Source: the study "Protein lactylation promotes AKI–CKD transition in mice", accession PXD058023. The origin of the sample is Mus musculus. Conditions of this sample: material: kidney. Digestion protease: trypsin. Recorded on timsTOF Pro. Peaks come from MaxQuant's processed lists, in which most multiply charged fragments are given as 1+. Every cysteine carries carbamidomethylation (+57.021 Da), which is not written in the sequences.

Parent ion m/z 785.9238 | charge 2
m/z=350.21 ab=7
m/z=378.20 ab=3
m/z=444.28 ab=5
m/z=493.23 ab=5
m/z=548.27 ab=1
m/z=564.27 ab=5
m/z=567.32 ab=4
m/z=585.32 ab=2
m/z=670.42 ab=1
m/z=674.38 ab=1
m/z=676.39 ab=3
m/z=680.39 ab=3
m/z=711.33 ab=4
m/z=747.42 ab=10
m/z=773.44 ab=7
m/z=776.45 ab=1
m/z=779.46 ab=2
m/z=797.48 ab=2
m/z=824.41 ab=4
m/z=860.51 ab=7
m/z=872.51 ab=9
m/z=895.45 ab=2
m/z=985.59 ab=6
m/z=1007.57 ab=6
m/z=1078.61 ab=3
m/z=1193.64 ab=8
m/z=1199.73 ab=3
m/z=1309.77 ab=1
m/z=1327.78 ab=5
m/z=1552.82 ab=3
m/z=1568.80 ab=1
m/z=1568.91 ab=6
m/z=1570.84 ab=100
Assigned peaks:
  676.39 y6
  747.42 y7
  860.51 y8
  1007.57 y9
  1078.61 y10
  1193.64 y11
  378.20 b2
  493.23 b3
  564.27 b4
  711.33 b5
  824.41 b6
  895.45 b7
  350.21 a2
  1570.84 parent
Top candidate: K[hydroxyisobutyryl]YDAFLASESLIK
Est. probability: 0.90
Other candidates: n/a
Modifications: hydroxyisobutyrylation on K1; Chemical formula: C73H115N15O23; Calculated mass: 1569.8290 Da; Explained intensity: 72%; Cleavages seen: 6 of 12; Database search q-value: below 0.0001; From protein: Large ribosomal subunit protein uL1 (Rpl10a, P53026); Protein's organism: Mus musculus; Precursor neutral mass: 1569.833 Da; Order taken from the database: K1-Y2, S8-K13